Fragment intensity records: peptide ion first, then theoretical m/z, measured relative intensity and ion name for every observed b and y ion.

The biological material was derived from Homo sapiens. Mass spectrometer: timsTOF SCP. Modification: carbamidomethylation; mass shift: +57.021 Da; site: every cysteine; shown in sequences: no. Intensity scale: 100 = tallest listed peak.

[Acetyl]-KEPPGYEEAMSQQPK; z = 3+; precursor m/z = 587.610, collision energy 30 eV
276.145	100	b5^2+
395.200	67	y7^2+
422.198	65	b7^2+
551.282	29	b5
587.315	5	y5
587.758	42	b10^2+
789.392	98	y7
843.388	32	b7
918.435	25	y8
972.431	38	b8

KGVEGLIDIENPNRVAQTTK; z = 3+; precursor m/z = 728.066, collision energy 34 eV
349.208	56	y3
414.235	54	b4
507.788	99	y9^2+
548.304	73	y5
564.810	73	y10^2+
584.340	56	b6
647.372	37	y6
697.424	58	b7
743.386	99	y13^2+
768.412	46	b14^2+
799.928	100	y14^2+
812.451	61	b8
853.465	93	b16^2+
856.471	59	y15^2+
884.981	54	y16^2+
949.503	47	y17^2+
1027.547	51	y19^2+
1054.578	39	b10

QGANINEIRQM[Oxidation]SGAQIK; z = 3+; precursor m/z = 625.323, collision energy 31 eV
459.293	37	y4
517.774	100	y9^2+
574.316	63	y10^2+
638.838	54	y11^2+
695.859	64	y12^2+
727.337	74	b7
752.401	65	y13^2+
807.886	66	b15^2+
809.422	50	y14^2+
844.941	66	y15^2+
873.452	51	y16^2+
878.440	40	y8

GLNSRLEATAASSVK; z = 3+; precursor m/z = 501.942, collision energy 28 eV
333.213	47	y3
372.188	45	b4
420.245	44	y4
491.282	35	y5
528.289	28	b5
562.320	50	y6
566.820	42	y11^2+
610.336	76	y12^2+
641.373	44	b6
663.367	20	y7
667.357	100	y13^2+
734.404	18	y8
770.416	40	b7
841.453	16	b8
863.447	31	y9
942.500	43	b9

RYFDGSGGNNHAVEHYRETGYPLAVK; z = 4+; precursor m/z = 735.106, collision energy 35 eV
317.218	41	y3
527.355	67	y5
582.267	63	b4
603.258	89	b11^2+
638.776	75	b12^2+
688.311	6	b13^2+
717.380	15	y12^2+
726.321	100	b6
752.832	81	b14^2+
866.954	59	y15^2+
992.505	33	y17^2+

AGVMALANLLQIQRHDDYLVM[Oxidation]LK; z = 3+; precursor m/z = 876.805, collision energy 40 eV
260.197	54	y2
359.175	58	b4
407.232	34	y3
430.212	43	b5
543.296	47	b6
614.333	33	b7
717.364	100	y11^2+
728.376	55	b8
837.935	61	y13^2+
951.019	69	y15^2+
1008.041	67	y16^2+
1043.559	56	y17^2+
1100.101	69	y18^2+
1135.620	64	y19^2+

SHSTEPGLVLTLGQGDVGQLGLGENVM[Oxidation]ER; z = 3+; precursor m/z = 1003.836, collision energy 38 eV
451.197	64	y3
510.743	78	y9^2+
542.221	47	b5
550.265	35	y4
659.825	57	y12^2+
664.308	58	y5
793.351	33	y6
795.383	100	y15^2+
796.899	59	b16^2+
846.434	83	b17^2+
850.372	33	y7
887.923	5	y17^2+
908.447	46	b9
994.989	38	y19^2+
995.516	50	b20^2+
1020.478	54	y9
1021.531	65	b10
1051.531	61	y20^2+
1080.568	56	b22^2+
1122.579	31	b11
1133.562	40	y10
1235.663	59	b12
1292.684	29	b13
1353.674	54	b27^2+

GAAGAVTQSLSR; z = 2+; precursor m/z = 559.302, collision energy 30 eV
257.124	57	b4
262.151	67	y2
328.162	35	b5
375.235	52	y3
427.230	38	b6
462.267	37	y4
590.326	42	y5
656.336	25	b8
691.373	100	y6
743.368	9	b9
790.442	46	y7
861.479	53	y8
918.500	64	y9
989.537	32	y10

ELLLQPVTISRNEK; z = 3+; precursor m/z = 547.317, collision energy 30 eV
243.134	29	b2
356.218	35	b3
373.711	41	y6^2+
424.235	29	y7^2+
469.302	12	b4
473.769	39	y8^2+
522.296	100	y9^2+
546.299	25	y4
586.325	25	y10^2+
597.361	35	b5
633.331	29	y5
642.867	34	y11^2+
699.409	29	y12^2+
746.416	36	y6
747.420	38	b13^2+
847.463	27	y7
946.532	21	y8
1043.584	26	y9
1171.643	13	y10

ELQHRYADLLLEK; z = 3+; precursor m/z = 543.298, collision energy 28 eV
276.155	46	y2
332.680	72	b5^2+
371.193	14	b3
389.239	50	y3
449.730	68	b7^2+
502.324	7	y4
507.244	83	b8^2+
560.822	65	y9^2+
563.786	70	b9^2+
615.408	34	y5
620.328	99	b10^2+
629.351	45	y10^2+
676.870	46	b11^2+
693.380	100	y11^2+
730.435	35	y6
749.922	47	y12^2+
801.472	60	y7
1126.564	51	b9

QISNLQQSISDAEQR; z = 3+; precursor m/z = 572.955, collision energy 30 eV
303.178	26	y2
353.162	33	y6^2+
432.220	21	y3
443.225	48	b4
503.257	32	y4
556.309	30	b5
581.278	17	y10^2+
618.284	14	y5
684.367	13	b6
705.316	100	y6
812.426	14	b7
818.400	22	y7
899.458	18	b8
905.432	49	y8